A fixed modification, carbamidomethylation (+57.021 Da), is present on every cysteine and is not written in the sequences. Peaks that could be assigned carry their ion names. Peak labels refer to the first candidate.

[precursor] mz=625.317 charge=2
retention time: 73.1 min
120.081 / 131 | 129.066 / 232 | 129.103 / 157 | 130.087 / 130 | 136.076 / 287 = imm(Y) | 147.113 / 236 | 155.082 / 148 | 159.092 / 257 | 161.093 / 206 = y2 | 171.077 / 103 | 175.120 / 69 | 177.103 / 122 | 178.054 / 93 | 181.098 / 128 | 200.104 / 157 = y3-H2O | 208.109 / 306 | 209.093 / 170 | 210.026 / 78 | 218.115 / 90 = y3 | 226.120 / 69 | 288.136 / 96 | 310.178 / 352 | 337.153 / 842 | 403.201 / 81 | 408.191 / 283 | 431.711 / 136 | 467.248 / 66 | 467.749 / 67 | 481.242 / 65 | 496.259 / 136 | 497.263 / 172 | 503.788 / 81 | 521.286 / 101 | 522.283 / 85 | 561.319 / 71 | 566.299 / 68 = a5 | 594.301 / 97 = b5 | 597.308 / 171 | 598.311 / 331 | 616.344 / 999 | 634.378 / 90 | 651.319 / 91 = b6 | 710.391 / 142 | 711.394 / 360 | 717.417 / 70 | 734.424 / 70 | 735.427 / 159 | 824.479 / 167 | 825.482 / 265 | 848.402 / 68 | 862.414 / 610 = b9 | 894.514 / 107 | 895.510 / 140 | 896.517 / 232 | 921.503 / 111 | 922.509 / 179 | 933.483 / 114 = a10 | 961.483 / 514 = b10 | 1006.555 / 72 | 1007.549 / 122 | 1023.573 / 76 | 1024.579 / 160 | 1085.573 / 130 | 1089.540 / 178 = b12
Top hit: LPYGYGPGGVAGAA
Match probability: 0.90
Protein: Elastin (ELN, P15502) | Position in protein: 226-239 | Taxon: Homo sapiens | Observed mass: 1248.619 Da | Cleavage: one end was not made by the enzyme

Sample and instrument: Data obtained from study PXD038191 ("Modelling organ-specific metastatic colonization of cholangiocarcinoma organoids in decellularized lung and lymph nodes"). The biological material was derived from Homo sapiens. Sample conditions: material: decellularized lung tissue. Peptides were generated by digestion with trypsin. Acquired on Orbitrap Fusion Lumos with HCD.